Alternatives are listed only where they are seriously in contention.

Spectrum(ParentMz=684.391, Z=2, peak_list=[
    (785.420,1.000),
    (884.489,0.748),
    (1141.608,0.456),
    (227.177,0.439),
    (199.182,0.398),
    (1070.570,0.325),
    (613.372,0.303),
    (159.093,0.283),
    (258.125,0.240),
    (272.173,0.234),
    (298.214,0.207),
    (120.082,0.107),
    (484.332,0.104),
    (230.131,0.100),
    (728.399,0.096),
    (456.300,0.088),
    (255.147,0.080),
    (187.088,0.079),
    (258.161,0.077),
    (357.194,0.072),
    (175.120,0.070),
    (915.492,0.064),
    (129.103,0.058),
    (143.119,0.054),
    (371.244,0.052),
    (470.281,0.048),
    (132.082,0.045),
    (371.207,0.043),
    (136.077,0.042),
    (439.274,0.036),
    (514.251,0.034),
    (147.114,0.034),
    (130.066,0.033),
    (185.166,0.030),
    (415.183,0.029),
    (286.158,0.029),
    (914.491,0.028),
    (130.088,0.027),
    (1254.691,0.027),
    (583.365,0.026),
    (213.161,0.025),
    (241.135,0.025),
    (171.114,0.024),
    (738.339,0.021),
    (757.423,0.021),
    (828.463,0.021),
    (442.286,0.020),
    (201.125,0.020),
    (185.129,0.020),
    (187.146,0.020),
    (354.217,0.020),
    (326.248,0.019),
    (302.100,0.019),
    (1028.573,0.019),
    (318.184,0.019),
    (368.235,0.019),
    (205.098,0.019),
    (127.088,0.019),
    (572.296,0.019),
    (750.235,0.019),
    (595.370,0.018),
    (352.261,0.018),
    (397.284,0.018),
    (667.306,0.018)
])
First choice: LLAWVGDEIVPR, near certain
Mods: none | Elemental formula: C64H102N16O17 | Matched intensity: 83% | Backbone bonds with an ion: 11 of 11 | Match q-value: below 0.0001
Matched peaks: 159.093 (W immonium); 175.120 (y1); 185.129 (internal-LA); 185.166 (internal-IV-CO); 199.182 (a2); 213.161 (internal-IV); 227.177 (b2); 230.131 (internal-AW-CO); 255.147 (y2-NH3); 258.125 (internal-AW); 258.161 (internal-WV-CO); 272.173 (y2); 286.158 (internal-WV); 298.214 (b3); 302.100 (internal-GDE); 354.217 (y3-NH3); 357.194 (internal-AWV); 371.244 (y3); 415.183 (internal-GDEI); 470.281 (internal-LAWV); 484.332 (y4); 583.365 (b5); 613.372 (y5); 728.399 (y6); 785.420 (y7); 884.489 (y8); 1070.570 (y9); 1141.608 (y10); 1254.691 (y11)

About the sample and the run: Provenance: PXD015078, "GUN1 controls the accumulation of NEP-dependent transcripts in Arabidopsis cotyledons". Sample organism: Arabidopsis thaliana. Sample details: strain: Col-0; genotype: wild type; material: seedlings (cotyledons); treatment: lincomycin; time: 6 days after sowing; extract: soluble protein fraction. Peptides were produced with trypsin as the protease. Run on Q Exactive.